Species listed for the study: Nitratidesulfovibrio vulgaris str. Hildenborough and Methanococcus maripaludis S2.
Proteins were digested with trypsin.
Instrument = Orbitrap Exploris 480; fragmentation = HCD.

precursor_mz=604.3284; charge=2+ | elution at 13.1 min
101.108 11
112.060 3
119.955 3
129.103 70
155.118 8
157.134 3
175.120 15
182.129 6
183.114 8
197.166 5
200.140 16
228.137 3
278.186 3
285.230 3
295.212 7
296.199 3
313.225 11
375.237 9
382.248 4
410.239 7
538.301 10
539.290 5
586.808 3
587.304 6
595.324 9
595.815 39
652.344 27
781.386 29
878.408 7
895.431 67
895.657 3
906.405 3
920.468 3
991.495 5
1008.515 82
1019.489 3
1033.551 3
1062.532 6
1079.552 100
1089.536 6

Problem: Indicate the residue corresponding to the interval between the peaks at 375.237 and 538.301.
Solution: The step is 163.064; tyrosine (Y) has residue mass 163.063 and matches it.

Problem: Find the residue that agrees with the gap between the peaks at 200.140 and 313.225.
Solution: Gap of 113.085 observed, consistent with residue mass 113.084 for leucine or isoleucine (L/I).

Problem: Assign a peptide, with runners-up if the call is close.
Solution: KALNENYSIR
Confidence: very strong

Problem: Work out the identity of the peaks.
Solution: 101.108 -> a1, 175.120 -> y1, 182.129 -> b2-H2O, 183.114 -> b2-NH3, 200.140 -> b2, 228.137 -> LN internal, 285.230 -> a3, 295.212 -> b3-H2O, 296.199 -> b3-NH3, 313.225 -> b3, 375.237 -> y3, 410.239 -> b4-NH3, 538.301 -> y4, 539.290 -> b5-NH3, 595.324 -> precursor-H2O²⁺, 595.815 -> precursor-NH3²⁺, 652.344 -> y5, 781.386 -> y6, 878.408 -> y7-NH3, 895.431 -> y7, 991.495 -> y8-NH3, 1008.515 -> y8, 1062.532 -> y9-NH3, 1079.552 -> y9

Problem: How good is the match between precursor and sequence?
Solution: The deviation from the calculated m/z of 604.3251 is +5.4 ppm.

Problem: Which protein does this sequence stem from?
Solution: Reductase, iron-sulfur binding subunit, putative (DVU_1287, Q72CJ6, Nitratidesulfovibrio vulgaris), residues 237 to 246.